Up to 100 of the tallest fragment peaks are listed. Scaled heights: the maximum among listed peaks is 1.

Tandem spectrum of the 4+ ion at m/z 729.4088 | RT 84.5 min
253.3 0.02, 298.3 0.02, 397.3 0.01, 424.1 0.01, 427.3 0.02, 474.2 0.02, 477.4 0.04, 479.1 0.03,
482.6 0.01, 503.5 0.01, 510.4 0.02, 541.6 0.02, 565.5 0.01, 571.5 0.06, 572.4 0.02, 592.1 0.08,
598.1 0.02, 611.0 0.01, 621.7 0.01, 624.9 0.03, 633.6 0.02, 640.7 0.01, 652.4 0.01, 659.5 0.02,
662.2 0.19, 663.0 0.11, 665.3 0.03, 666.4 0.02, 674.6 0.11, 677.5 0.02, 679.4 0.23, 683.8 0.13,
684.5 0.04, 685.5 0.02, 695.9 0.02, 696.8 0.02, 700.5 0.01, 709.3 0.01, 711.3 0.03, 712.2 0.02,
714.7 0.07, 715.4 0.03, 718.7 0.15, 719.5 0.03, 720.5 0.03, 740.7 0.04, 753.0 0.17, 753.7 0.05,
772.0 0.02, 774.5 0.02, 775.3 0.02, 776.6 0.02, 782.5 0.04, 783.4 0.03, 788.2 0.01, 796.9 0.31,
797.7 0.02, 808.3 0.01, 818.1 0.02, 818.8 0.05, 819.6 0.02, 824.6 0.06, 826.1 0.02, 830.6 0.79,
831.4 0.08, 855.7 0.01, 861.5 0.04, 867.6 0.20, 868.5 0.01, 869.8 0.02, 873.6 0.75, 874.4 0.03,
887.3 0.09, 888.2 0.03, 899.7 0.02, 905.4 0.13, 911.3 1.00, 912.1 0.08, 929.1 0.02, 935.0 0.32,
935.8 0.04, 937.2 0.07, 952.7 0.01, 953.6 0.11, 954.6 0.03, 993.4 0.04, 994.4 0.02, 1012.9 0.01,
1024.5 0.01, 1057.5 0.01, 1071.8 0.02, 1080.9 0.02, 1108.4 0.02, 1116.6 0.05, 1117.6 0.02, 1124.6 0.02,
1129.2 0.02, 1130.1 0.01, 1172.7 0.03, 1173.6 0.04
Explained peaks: 571.5: y(5), 953.6: y(9), 662.2: y(13)++, 718.7: y(14)++ +L, 818.8: y(16)++ +SL, 887.3: y(17)++ +H, 592.1: y(17)+++, 993.4: y(19)++ +LV, 753.0: y(22)+++ +DGV, 830.6: y(24)+++ +TM, 873.6: y(25)+++ +E, 911.3: y(26)+++ +I, 935.0: y(27)+++ +A, 659.5: b(6), 774.5: b(7) +D, 683.8: b(13)++, 740.7: b(14)++ +L, 1172.7: b(23)++, 796.9: b(15)++ or y(23)+++, 867.6: y(25)-H2O+++ or y(25)-NH3+++, 572.4: y(5) iso1, 954.6: y(9) iso1
Rank 1: IAIETMDGVLVHSLLGALKPGDIPAEVR
ID confidence: confident
Modifications: none; Elemental formula: C130H220N34O39S; Precursor mass error: +2.2 ppm; Bond coverage: 14 of 27; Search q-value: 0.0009

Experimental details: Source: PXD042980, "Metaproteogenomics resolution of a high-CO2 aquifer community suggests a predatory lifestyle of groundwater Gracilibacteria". Metaproteogenomics of a high-CO2 cold-water geyser groundwater community enriched in Gracilibacteria, sampled over a 12-day time series. Groundwater was sequentially filtered onto 0.2-µm and 0.1-µm filters; metaproteomes were measured for a time series of 0.2-µm filters, pooled size fractions and a bulk 0.1-µm filter to infer Gracilibacteria lifestyle from expressed proteins. Cleavage enzyme: trypsin. MS/MS on LTQ Orbitrap Elite, fragmentation by CID. The fragment scans are low resolution (about ±0.5 m/z).